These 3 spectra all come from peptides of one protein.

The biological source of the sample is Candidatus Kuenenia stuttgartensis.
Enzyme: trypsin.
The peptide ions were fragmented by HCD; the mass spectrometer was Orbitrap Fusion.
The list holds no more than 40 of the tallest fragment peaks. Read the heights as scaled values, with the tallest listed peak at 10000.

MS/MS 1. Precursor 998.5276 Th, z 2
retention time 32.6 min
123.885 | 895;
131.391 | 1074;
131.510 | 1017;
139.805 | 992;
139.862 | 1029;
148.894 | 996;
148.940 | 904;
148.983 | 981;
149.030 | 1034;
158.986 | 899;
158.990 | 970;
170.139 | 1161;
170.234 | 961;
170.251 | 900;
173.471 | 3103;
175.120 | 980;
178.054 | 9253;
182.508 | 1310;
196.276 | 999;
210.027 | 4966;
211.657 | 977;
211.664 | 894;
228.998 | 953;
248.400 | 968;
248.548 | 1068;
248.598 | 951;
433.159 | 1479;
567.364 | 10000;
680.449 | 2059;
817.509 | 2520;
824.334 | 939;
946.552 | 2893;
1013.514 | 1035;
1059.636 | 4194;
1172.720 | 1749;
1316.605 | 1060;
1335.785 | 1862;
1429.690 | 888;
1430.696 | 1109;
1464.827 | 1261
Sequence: TTDDVEYIIEHLPPVVR [very strong, 99%]
Annotated peaks: y1 175.120 | b4 433.159 | y5 567.364 | y6 680.449 | y7 817.509 | b7 824.334 | y8 946.552 | y9 1059.636 | y10 1172.720 | b11 1316.605 | y11 1335.785 | b12 1429.690 | b12 isotope 1430.696 | y12 1464.827

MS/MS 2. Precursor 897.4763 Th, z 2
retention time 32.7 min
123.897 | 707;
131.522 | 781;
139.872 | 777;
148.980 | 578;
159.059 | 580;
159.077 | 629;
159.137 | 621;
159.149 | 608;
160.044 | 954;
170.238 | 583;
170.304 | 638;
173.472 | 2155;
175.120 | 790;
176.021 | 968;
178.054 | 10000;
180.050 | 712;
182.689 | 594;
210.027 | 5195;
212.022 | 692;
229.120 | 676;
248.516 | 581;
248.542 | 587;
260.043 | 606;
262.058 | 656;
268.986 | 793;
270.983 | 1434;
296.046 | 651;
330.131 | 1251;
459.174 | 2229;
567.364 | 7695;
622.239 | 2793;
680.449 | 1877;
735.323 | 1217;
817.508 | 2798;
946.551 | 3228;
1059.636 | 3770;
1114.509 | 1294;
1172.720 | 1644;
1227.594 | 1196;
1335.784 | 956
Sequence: DDVEYIIEHLPPVVR [very strong, 99%]
Annotated peaks: y1 175.120 | int VE 229.120 | b3 330.131 | b4 459.174 | y5 567.364 | b5 622.239 | y6 680.449 | b6 735.323 | y7 817.508 | y8 946.551 | y9 1059.636 | b9 1114.509 | y10 1172.720 | b10 1227.594 | y11 1335.784

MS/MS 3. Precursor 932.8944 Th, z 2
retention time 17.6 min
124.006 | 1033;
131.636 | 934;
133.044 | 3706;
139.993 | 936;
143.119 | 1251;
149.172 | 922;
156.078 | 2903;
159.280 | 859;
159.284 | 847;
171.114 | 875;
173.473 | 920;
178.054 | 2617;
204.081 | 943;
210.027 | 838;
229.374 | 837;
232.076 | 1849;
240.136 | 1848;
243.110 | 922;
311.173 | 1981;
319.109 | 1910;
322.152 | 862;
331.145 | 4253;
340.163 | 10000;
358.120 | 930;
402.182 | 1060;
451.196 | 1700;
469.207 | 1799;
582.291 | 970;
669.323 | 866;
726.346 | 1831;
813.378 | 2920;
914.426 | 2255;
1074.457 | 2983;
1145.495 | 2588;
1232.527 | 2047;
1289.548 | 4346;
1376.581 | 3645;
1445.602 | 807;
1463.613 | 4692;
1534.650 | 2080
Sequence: GIC(cam)ASSGSAC(cam)TSGSLEPSH [very strong, 99%]
Annotated peaks: Imm-C(cam) 133.044 | a2 143.119 | y1 156.078 | b2 171.114 | int C(cam)A-CO 204.081 | int C(cam)A 232.076 | y2 243.110 | int C(cam)AS 319.109 | y3-H2O 322.152 | b3 331.145 | y3 340.163 | b4 402.182 | y4-H2O 451.196 | y4 469.207 | y5 582.291 | y6 669.323 | y7 726.346 | y8 813.378 | y9 914.426 | y10 1074.457 | y11 1145.495 | y12 1232.527 | y13 1289.548 | y14 1376.581 | y15-H2O 1445.602 | y15 1463.613 | y16 1534.650

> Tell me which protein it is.
Cysteine desulfurase (nifS, Q1Q2D8, Kuenenia stuttgartiensis).

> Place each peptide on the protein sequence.
GICASSGSACTSGSLEPSH (315-333), TTDDVEYIIEHLPPVVR (358-374), DDVEYIIEHLPPVVR (360-374).

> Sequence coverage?
36 of 397 residues; coverage 9%.